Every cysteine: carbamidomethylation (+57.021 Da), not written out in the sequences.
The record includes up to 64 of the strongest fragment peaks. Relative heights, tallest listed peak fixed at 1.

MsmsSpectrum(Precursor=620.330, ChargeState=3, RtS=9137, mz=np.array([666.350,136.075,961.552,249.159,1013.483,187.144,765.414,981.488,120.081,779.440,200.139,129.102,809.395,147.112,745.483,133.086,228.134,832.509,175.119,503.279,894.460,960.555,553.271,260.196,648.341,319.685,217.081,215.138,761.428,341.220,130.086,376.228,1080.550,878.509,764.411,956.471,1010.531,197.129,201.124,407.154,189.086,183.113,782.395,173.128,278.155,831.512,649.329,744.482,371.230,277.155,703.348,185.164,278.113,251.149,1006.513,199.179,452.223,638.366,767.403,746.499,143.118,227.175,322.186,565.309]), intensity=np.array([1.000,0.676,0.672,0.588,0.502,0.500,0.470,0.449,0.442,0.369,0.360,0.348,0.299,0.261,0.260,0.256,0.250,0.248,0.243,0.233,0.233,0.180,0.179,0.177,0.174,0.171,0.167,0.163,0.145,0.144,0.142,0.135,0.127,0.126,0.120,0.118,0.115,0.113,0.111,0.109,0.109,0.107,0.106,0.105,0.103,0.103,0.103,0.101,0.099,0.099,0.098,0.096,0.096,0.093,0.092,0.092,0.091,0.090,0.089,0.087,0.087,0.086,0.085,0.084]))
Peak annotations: 666.350 (b6), 136.075 (imm Y), 187.144 (a2), 765.414 (y6), 981.488 (y8), 779.440 (b7), 200.139 (int(NL-28)), 129.102 (y1-18), 147.112 (y1), 228.134 (int(NL)), 503.279 (y4), 894.460 (y7), 553.271 (b5), 260.196 (y2), 648.341 (b6-18), 217.081 (int(SE)), 215.138 (b2), 761.428 (b7-18), 341.220 (int(NLL)), 130.086 (y1-17), 1080.550 (y9), 878.509 (b8), 197.129 (b2-18), 201.124 (int(LS)), 407.154 (int(YNQ[Deamidated])), 189.086 (int(SE-28)), 183.113 (int(LS-18)), 173.128 (int(LS-28)), 649.329 (b6-17), 371.230 (y3-18), 278.113 (int(YN)), 199.179 (int(LL-28)), 452.223 (int(LSHN)), 227.175 (int(LL))
Interpretation: TLSHNLLVSEVYNQ[Deamidated]LK (weak, 50%); else TLSHNLLVSEVYN[Deamidated]QLK (weak, 45%)
The peaks do not settle the modification site.
Protein: Cullin-4B (CUL4B, Q13620)
Taxon: Homo sapiens

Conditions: Source organism: Homo sapiens. Recorded for this sample: run type: fraction series; strain: HEK293; material: cells; dose: 250 µg peptide; fraction: 06. The protein sample was treated with trypsin for digestion. The spectra were recorded with HCD fragmentation.